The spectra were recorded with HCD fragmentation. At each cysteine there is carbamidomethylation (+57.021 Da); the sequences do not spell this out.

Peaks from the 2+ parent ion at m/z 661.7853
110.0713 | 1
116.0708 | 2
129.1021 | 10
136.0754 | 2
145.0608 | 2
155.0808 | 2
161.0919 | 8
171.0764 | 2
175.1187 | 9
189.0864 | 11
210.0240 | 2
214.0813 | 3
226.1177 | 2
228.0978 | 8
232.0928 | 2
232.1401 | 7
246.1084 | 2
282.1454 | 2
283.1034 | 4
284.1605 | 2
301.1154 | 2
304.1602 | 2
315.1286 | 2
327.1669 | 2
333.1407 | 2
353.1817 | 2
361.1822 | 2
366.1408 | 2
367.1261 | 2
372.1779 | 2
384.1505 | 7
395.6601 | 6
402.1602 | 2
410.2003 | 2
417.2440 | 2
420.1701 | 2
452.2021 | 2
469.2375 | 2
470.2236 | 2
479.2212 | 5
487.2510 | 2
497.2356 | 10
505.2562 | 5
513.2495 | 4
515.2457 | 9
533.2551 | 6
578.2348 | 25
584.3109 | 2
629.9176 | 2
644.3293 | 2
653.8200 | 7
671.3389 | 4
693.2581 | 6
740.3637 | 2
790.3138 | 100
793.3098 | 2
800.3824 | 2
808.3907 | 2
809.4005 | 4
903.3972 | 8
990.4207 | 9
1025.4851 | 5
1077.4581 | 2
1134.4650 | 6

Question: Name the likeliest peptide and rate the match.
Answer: TSGSSLPDGCEGR [99%]

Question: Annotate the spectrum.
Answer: 145.0608 (int. SG), 161.0919 (a2), 171.0764 (b2-H2O), 175.1187 (y1), 189.0864 (b2), 214.0813 (int. SGS-H2O), 228.0978 (b3-H2O), 232.0928 (int. SGS), 232.1401 (y2), 246.1084 (b3), 315.1286 (b4-H2O), 333.1407 (b4), 361.1822 (y3), 395.6601 (y7++), 402.1602 (b5-H2O), 420.1701 (b5), 452.2021 (y8++), 515.2457 (b6-H2O), 533.2551 (b6), 578.2348 (y5), 693.2581 (y6), 790.3138 (y7), 903.3972 (y8), 990.4207 (y9), 1077.4581 (y10)

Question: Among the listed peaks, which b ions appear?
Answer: b2, b3, b4, b5 and b6.

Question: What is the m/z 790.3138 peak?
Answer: m/z 790.3138: y7, the last 7 residues (PDGCEGR), charge 1+.

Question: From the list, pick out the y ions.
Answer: y1, y2, y3, y5, y6, y7, y8, y9 and y10.

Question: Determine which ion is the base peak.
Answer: m/z 790.3138, ion y7, the last 7 residues (PDGCEGR), charge 1+.